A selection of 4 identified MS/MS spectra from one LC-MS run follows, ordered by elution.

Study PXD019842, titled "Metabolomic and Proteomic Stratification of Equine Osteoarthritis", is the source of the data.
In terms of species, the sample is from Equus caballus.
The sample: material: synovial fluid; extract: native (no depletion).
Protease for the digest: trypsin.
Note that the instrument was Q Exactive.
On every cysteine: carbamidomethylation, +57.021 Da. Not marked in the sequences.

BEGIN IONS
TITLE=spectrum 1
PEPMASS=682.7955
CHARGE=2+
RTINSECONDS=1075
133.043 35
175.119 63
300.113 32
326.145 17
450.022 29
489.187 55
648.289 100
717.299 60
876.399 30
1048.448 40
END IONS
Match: CRGDLDCGAGQR, 90%
Mass error: +3.2 ppm; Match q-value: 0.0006; Neutral mass: 1363.576 Da
Ions assigned:
a1: 133.043
y1: 175.119
b2-NH3: 300.113
b4: 489.187
y6: 648.289
b6: 717.299
y8: 876.399
y10: 1048.448

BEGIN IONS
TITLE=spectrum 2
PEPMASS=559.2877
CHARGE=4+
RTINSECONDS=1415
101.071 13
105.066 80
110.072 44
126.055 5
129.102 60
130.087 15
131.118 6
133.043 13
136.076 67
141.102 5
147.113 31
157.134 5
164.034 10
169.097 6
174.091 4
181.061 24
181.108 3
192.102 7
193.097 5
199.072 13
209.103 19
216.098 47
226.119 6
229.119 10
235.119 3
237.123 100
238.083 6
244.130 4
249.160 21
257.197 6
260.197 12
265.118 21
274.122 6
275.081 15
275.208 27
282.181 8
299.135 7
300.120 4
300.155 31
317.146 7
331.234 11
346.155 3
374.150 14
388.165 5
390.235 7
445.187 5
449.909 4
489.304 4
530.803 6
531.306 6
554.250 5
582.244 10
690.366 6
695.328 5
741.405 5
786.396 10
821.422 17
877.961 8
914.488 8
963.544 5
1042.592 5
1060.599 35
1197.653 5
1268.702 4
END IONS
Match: SQTYICNVAHPASSTKVDKK, 99%
Mass error: +2.5 ppm; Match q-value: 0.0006; Neutral mass: 2233.122 Da
Ions assigned:
immonium Q: 101.071
immonium H: 110.072
y1-H2O: 129.102
y1-NH3: 130.087
immonium C(cam): 133.043
immonium Y: 136.076
y1: 147.113
b2-NH3: 199.072
b2: 216.098
y2-H2O: 257.197
y2: 275.208
b3-H2O: 299.135
b3-NH3: 300.120
b3: 317.146
int(CNV): 374.150
int(ICN): 388.165
y3: 390.235
int(CNVA): 445.187
y4: 489.304
y10²⁺: 530.803
y10²⁺ 13C: 531.306
y14²⁺: 741.405
y15²⁺: 821.422
y16²⁺: 877.961
y9: 963.544
y10-H2O: 1042.592
y10: 1060.599
y11: 1197.653
y12: 1268.702

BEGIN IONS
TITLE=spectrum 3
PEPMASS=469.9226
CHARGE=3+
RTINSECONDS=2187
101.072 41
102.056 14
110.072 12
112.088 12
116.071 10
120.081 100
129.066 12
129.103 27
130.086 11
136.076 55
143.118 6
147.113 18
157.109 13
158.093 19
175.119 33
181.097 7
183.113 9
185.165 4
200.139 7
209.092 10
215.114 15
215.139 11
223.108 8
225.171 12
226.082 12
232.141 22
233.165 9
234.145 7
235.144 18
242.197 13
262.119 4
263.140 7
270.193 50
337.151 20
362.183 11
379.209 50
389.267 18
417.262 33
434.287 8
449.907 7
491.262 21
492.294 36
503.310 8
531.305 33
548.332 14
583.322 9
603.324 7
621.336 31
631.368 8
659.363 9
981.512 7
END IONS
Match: RLFNQQELFGR, 99%
Mass error: +2.9 ppm; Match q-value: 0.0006; Neutral mass: 1406.746 Da
Ions assigned:
immonium Q: 101.072
immonium E: 102.056
immonium R-NH3: 112.088
immonium F: 120.081
y1-H2O: 157.109
y1-NH3: 158.093
y1: 175.119
y2-NH3: 215.114
y2: 232.141
a2: 242.197
int(FN): 262.119
b2: 270.193
y3-NH3: 362.183
y3: 379.209
a3: 389.267
b3: 417.262
y4: 492.294
a4: 503.310
b4: 531.305
y5-H2O: 603.324
y5: 621.336
a5: 631.368
b5: 659.363

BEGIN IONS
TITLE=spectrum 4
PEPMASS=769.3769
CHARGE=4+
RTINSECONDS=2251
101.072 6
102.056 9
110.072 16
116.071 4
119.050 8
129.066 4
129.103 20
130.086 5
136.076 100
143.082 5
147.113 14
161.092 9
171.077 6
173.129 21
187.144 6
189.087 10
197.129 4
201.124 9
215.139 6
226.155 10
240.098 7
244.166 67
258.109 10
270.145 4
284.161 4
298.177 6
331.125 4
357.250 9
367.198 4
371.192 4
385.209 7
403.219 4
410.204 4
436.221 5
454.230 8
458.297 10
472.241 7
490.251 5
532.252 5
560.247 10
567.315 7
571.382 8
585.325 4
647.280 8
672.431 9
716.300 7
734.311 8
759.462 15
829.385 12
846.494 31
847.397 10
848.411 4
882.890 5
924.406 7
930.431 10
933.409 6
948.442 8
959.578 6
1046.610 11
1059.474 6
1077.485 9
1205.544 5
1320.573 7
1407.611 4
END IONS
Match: TSSFHSSLTEQDSKDNTYSLSSTLTLPK, 99%
Mass error: +1.9 ppm; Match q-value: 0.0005; Neutral mass: 3073.478 Da
Ions assigned:
immonium Q: 101.072
immonium E: 102.056
immonium H: 110.072
y1-H2O: 129.103
y1-NH3: 130.086
immonium Y: 136.076
y1: 147.113
a2: 161.092
b2-H2O: 171.077
int(SL-CO): 173.129
int(LT-CO): 187.144
b2: 189.087
int(LT-H2O): 197.129
int(SL): 201.124
int(LT): 215.139
y2-H2O: 226.155
y2: 244.166
b3-H2O: 258.109
int(QDS): 331.125
y3: 357.250
int(STLT): 403.219
y4: 458.297
int(LTEQ): 472.241
a5: 532.252
b5: 560.247
y5: 571.382
b6: 647.280
y6: 672.431
b7-H2O: 716.300
b7: 734.311
y7: 759.462
b8-H2O: 829.385
y8: 846.494
b8: 847.397
b16²⁺: 882.890
b17-H2O²⁺: 924.406
b9-H2O: 930.431
b17²⁺: 933.409
b9: 948.442
y9: 959.578
y10: 1046.610
b10-H2O: 1059.474
b10: 1077.485
b11: 1205.544
b12: 1320.573
b13: 1407.611